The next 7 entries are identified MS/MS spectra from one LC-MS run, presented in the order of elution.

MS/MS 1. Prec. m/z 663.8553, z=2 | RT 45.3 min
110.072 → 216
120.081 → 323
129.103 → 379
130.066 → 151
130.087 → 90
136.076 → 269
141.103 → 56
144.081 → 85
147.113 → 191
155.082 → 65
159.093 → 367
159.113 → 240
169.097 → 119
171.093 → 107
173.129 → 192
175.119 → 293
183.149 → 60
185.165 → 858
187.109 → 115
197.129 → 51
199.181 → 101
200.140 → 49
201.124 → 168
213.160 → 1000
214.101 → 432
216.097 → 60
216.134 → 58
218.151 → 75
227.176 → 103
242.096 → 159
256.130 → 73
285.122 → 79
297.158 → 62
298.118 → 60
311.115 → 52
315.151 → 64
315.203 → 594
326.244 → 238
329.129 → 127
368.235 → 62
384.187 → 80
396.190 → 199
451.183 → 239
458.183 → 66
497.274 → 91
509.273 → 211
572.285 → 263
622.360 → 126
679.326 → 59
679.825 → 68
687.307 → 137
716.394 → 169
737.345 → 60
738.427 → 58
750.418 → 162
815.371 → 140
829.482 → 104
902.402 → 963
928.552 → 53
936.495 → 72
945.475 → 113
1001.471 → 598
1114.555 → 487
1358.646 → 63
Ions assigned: 175.119 = y(1) +R; 572.285 = y(4) +SFY; 687.307 = y(5) +D; 815.371 = y(6) +Q; 902.402 = y(7) +S; 1001.471 = y(8) +V; 1114.555 = y(9) +L; 213.160 = b(2) +VL; 326.244 = b(3) +L; 185.165 = a(2); 159.113 = int(VS-CO); 169.097 = int(VS-H2O); 187.109 = int(VS); 199.181 = int(LL-CO); 216.097 = int(SQ); 227.176 = int(LL); 120.081 = Imm-F; 136.076 = Imm-Y
Proposed sequence: VLLVSQDSFYR
P(correct): 99%
Modifications: none

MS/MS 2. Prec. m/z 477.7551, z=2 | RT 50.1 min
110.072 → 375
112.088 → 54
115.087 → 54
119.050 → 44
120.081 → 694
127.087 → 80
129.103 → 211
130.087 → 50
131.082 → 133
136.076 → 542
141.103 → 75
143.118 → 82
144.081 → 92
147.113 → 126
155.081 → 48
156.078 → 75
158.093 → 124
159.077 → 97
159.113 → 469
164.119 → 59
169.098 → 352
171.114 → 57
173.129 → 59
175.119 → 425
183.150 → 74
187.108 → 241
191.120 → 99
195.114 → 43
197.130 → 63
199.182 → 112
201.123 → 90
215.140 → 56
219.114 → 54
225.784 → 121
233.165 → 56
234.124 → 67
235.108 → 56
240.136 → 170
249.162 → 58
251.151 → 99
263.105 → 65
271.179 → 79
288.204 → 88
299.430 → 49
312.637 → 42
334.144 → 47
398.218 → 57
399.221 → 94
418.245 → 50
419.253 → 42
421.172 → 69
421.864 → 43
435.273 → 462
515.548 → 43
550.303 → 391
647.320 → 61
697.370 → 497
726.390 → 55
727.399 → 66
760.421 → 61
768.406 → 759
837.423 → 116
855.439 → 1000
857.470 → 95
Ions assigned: 175.119 = y(1) +R; 288.204 = y(2) +I; 435.273 = y(3) +F; 550.303 = y(4) +D; 697.370 = y(5) +F; 768.406 = y(6) +A; 855.439 = y(7) +S; 187.108 = b(2) +VS; 158.093 = y(1)-NH3; 271.179 = y(2)-NH3; 418.245 = y(3)-NH3; 837.423 = y(7)-H2O; 169.098 = b(2)-H2O; 240.136 = b(3)-H2O; 159.113 = a(2); 131.082 = int(SA-CO); 159.077 = int(SA); 191.120 = int(AF-CO); 219.114 = int(AF); 235.108 = int(FD-CO); 263.105 = int(FD); 334.144 = int(AFD); 421.172 = int(SAFD); 112.088 = Imm-R-NH3; 120.081 = Imm-F
Proposed sequence: VSAFDFIR
P(correct): 99%
Modifications: none

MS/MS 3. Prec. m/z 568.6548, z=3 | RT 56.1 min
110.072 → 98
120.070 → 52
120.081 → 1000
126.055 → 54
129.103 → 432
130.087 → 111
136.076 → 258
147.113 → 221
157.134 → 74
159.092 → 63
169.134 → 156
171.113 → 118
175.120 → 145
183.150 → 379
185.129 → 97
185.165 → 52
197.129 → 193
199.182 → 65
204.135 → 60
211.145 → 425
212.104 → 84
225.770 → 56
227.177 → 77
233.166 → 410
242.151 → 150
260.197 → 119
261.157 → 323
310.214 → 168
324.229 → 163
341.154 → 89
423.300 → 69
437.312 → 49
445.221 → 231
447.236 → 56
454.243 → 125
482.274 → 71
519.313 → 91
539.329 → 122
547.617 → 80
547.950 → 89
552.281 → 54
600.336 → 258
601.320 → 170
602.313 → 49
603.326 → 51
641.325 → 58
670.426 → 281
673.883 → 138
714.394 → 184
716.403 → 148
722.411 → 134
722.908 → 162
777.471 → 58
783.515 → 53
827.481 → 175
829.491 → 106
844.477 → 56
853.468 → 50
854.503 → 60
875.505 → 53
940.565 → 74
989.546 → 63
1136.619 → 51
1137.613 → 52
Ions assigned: 147.113 = y(1) +K; 260.197 = y(2) +L; 600.336 = y(5) +PNE; 875.505 = y(7) +FK; 989.546 = y(8) +N; 1136.619 = y(9) +F; 673.883 = y(11)++ +PL; 722.411 = y(12)++ +P; 261.157 = b(2) +FL; 129.103 = y(1)-H2O; 130.087 = y(1)-NH3; 233.166 = a(2); 120.081 = Imm-F; 722.908 = y(12)++ M+1; 1137.613 = y(9) M+1
Proposed sequence: FLPPLFNFKPNELK
P(correct): 99%
Modifications: none

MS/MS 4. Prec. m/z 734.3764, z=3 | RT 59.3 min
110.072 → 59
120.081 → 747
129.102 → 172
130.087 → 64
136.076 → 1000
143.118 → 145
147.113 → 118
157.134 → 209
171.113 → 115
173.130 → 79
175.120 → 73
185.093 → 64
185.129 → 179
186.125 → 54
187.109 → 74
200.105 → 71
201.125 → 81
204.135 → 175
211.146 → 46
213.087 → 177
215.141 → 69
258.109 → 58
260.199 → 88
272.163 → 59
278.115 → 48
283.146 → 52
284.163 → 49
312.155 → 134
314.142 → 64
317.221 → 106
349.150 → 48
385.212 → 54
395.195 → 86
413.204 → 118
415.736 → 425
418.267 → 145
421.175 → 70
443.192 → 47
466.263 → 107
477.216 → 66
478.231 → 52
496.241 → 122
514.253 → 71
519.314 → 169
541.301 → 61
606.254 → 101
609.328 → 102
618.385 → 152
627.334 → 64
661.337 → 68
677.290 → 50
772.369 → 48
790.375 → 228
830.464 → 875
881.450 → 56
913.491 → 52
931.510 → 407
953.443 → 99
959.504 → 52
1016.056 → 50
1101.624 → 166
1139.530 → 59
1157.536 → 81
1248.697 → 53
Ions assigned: 147.113 = y(1) +K; 204.135 = y(2) +G; 317.221 = y(3) +L; 418.267 = y(4) +T; 519.314 = y(5) +T; 618.385 = y(6) +V; 830.464 = y(8) +PD; 415.736 = y(8)++; 931.510 = y(9) +T; 466.263 = y(9)++; 1101.624 = y(11) +GI; 1248.697 = y(12) +F; 185.129 = b(2) +LA; 661.337 = b(7); 790.375 = b(8) +E; 953.443 = b(9) +Y; 1157.536 = b(11) +FG; 129.102 = y(1)-H2O; 130.087 = y(1)-NH3; 186.125 = y(2)-H2O; 187.109 = y(2)-NH3; 201.125 = y(4)-NH3++; 913.491 = y(9)-H2O; 772.369 = b(8)-H2O; 1139.530 = b(11)-H2O; 157.134 = a(2); 143.118 = int(GI-CO); 171.113 = int(GI); 185.093 = int(PD-CO); 200.105 = int(AQ); 213.087 = int(PD); 215.141 = int(IT); 258.109 = int(QE); 272.163 = int(GIT); 278.115 = int(YGG); 312.155 = int(PDV); 349.150 = int(AYGG); 413.204 = int(TPDV); 421.175 = int(QEY); 514.253 = int(PDVTT); 627.334 = int(PDVTTL); 120.081 = Imm-F; 136.076 = Imm-Y
Proposed sequence: LAYGGAQEYFGITPDVTTLGK
P(correct): 99%
Modifications: none

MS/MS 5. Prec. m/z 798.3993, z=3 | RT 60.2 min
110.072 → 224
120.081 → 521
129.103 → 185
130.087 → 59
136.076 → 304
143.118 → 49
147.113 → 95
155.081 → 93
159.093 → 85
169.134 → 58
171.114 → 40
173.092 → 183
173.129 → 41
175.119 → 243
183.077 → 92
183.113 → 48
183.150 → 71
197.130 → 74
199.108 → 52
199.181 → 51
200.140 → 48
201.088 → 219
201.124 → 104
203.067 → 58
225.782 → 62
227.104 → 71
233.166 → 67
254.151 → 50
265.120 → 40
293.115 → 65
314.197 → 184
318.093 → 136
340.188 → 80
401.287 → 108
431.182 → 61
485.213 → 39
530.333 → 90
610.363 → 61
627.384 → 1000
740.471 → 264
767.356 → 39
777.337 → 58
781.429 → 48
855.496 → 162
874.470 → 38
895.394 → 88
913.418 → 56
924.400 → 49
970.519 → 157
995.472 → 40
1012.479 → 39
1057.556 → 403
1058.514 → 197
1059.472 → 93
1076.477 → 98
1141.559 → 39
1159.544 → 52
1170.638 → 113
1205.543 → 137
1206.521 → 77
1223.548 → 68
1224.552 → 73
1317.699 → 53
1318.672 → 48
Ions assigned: 175.119 = y(1) +R; 401.287 = y(3) +LI; 530.333 = y(4) +E; 627.384 = y(5) +P; 314.197 = y(5)++; 740.471 = y(6) +I; 855.496 = y(7) +D; 970.519 = y(8) +D; 1057.556 = y(9) +S; 1170.638 = y(10) +L; 1317.699 = y(11) +F; 201.088 = b(2) +EA; 913.418 = b(8); 1076.477 = b(9) +Y; 1223.548 = b(10) +F; 610.363 = y(5)-NH3; 183.077 = b(2)-H2O; 895.394 = b(8)-H2O; 1012.479 = b(9)-CH4SO; 1159.544 = b(10)-CH4SO; 1205.543 = b(10)-H2O; 173.092 = a(2); 143.118 = int(AV-CO); 171.114 = int(AV); 173.129 = int(LS-CO); 183.113 = int(LS-H2O); 199.108 = int(PE-CO); 201.124 = int(LS); 203.067 = int(SD); 227.104 = int(PE); 265.120 = int(EY-CO); 293.115 = int(EY); 318.093 = int(SDD); 340.188 = int(IPE); 431.182 = int(LSDD); 110.072 = Imm-H; 120.081 = Imm-F; 136.076 = Imm-Y; 1224.552 = b(10) M+1
Proposed sequence: EAVSM[Oxidation]IHEYFLSDDIPELIR
P(correct): 90%
Modifications: oxidation on M5

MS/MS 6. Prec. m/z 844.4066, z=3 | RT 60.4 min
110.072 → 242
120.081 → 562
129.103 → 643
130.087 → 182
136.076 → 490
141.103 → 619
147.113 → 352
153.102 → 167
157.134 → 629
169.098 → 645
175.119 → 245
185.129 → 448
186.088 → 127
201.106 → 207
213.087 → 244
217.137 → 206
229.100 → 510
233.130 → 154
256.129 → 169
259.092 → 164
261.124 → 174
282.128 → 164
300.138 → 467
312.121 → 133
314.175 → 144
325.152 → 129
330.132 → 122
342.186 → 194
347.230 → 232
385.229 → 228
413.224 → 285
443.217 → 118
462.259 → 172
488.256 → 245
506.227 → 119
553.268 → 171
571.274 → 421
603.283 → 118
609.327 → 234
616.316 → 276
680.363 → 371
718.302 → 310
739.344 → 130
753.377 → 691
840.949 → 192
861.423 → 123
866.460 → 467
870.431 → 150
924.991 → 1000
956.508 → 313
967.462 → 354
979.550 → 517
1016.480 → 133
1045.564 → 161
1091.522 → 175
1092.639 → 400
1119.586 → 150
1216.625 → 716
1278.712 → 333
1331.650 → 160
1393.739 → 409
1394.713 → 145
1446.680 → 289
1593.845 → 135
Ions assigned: 147.113 = y(1) +K; 347.230 = y(3) +SL; 462.259 = y(4) +D; 609.327 = y(5) +F; 680.363 = y(6) +A; 956.508 = y(8) +IY; 1119.586 = y(9) +Y; 1216.625 = y(10) +P; 1331.650 = y(11) +D; 1446.680 = y(12) +D; 861.423 = y(14)++ +FK; 967.462 = y(16)++ +PD; 169.098 = b(2) +AP; 300.138 = b(3) +M; 413.224 = b(4) +I; 129.103 = y(1)-H2O; 130.087 = y(1)-NH3; 282.128 = b(3)-H2O; 141.103 = a(2); 385.229 = a(4); 342.186 = int(PMI); 506.227 = int(DFKD); 603.283 = int(PDFKD); 718.302 = int(PDFKDD); 120.081 = Imm-F; 136.076 = Imm-Y
Proposed sequence: APMIANPDFKDDPYIYAFDSLK
P(correct): 99%
Modifications: none
Probably co-isolated: ALEEAGLPASSIDWLLLHQANQR, charge 3, m/z 844.78; its peaks: 175.119 = y(1); 185.129 = b(2); 443.217 = b(4); 488.256 = y(4); 571.274 = b(6); 616.316 = y(5); 753.377 = y(6); 866.460 = y(7); 979.550 = y(8); 1278.712 = y(10); 1393.739 = y(11); 1593.845 = y(13)

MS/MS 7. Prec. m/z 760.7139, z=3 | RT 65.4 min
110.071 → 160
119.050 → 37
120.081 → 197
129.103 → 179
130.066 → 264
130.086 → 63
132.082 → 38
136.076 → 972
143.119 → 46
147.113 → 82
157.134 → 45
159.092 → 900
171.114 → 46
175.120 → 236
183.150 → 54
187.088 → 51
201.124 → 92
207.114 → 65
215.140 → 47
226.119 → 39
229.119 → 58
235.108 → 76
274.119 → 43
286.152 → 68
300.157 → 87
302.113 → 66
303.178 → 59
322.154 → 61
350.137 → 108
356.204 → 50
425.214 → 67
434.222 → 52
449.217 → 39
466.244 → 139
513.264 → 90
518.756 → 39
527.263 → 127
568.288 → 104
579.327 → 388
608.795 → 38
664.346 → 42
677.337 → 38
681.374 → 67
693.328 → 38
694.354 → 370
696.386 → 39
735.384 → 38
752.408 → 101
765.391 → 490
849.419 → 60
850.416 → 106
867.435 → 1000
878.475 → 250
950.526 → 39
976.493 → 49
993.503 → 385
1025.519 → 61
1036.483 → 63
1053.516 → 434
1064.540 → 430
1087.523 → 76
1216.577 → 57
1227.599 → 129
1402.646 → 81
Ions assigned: 175.120 = y(1) +R; 303.178 = y(2) +Q; 466.244 = y(3) +Y; 579.327 = y(4) +L; 694.354 = y(5) +D; 765.391 = y(6) +A; 878.475 = y(7) +L; 993.503 = y(8) +D; 1064.540 = y(9) +A; 1227.599 = y(10) +Y; 356.204 = b(3) +QAR; 568.288 = b(5) +PD; 681.374 = b(6) +L; 752.408 = b(7) +A; 867.435 = b(8) +D; 434.222 = b(8)++; 1053.516 = b(9) +W; 527.263 = b(9)++; 1216.577 = b(10) +Y; 608.795 = b(10)++; 1402.646 = b(12) +AD; 286.152 = y(2)-NH3; 449.217 = y(3)-NH3; 664.346 = b(6)-NH3; 735.384 = b(7)-NH3; 849.419 = b(8)-H2O; 850.416 = b(8)-NH3; 425.214 = b(8)-H2O++; 1036.483 = b(9)-NH3; 1025.519 = a(9); 201.124 = int(DL-CO); 207.114 = int(YA-CO); 229.119 = int(DL); 235.108 = int(YA); 274.119 = int(DW-CO); 300.157 = int(DLA); 302.113 = int(DW); 350.137 = int(YAD); 136.076 = Imm-Y; 159.092 = Imm-W
Proposed sequence: QARPDLADWYADLADLYQR
P(correct): 90%
Modifications: none

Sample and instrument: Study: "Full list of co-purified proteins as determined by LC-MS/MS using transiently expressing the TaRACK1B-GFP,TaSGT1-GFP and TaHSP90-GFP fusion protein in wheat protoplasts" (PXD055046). Sample organism: Triticum aestivum. GFP-tagged wheat proteins TaRACK1B, TaSGT1 and TaHSP90 were transiently expressed in wheat protoplasts and immunoprecipitated to identify their co-purifying interacting proteins by LC-MS/MS. Each run holds the pull-down of one bait protein. Sample conditions: material: protoplasts; genotype: transient expression of TaSGT1-GFP; treatment: bait TaSGT1-GFP; time: 16 h after transfection; extract: immunoprecipitation eluate. The sample was digested using trypsin. Peptides were fragmented with HCD.